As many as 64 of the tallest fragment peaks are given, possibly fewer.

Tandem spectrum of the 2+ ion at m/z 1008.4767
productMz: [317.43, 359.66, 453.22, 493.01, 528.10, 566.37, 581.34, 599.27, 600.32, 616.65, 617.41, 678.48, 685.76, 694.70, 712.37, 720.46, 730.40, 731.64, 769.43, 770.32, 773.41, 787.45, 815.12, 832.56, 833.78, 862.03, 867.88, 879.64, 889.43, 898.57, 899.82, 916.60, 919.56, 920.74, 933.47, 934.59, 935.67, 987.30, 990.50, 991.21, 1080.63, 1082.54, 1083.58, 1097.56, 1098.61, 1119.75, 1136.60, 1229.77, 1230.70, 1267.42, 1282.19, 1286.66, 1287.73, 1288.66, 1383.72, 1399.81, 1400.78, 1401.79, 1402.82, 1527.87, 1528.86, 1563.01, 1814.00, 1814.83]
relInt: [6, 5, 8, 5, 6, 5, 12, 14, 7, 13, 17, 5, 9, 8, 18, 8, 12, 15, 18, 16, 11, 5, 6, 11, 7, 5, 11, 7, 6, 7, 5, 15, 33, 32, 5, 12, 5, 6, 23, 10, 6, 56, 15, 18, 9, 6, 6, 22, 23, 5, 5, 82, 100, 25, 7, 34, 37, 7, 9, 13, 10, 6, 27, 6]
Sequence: EETEGALGFYSTDGELLGK [confident, 99%]
Modified residues: none | Formula: C88H134N20O34 | Monoisotopic mass: 2014.9371 Da | Bonds covered: 11 of 18 | Protein's organism: Acanthamoeba castellanii | Cleavage: one end was not made by the enzyme | Order taken from the database: T3-E4, G5-A6, G14-L16, L17-K19
Ion assignments: 317.43 (y3), 528.10 (b5-18), 599.27 (b6-18), 600.32 (b6-18 isotope), 616.65 (y6), 617.41 (b6), 712.37 (b7-18), 730.40 (b7), 731.64 (y7), 769.43 (b8-18), 787.45 (b8), 832.56 (y8), 879.64 (y17(2+)), 916.60 (b9-18), 919.56 (y9), 934.59 (b9), 935.67 (b9 isotope), 1082.54 (y10), 1083.58 (y10 isotope), 1097.56 (b10), 1098.61 (b10 isotope), 1229.77 (y11), 1286.66 (y12), 1399.81 (y13), 1400.78 (b13), 1401.79 (b13 isotope), 1527.87 (y15), 1528.86 (y15 isotope)

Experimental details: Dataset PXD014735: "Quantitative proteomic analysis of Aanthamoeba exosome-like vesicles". Organism of origin: Acanthamoeba castellanii. Recorded for this sample: strain: ATCC 30010; material: extracellular vesicles from culture supernatant; medium: PYG medium (proteose peptone yeast extract glucose); extract: exosome-like vesicle protein, trypsin digest, desalted. Proteolysis: trypsin. These are CID spectra acquired on LTQ Orbitrap. The fragment scans are low resolution (about ±0.5 m/z).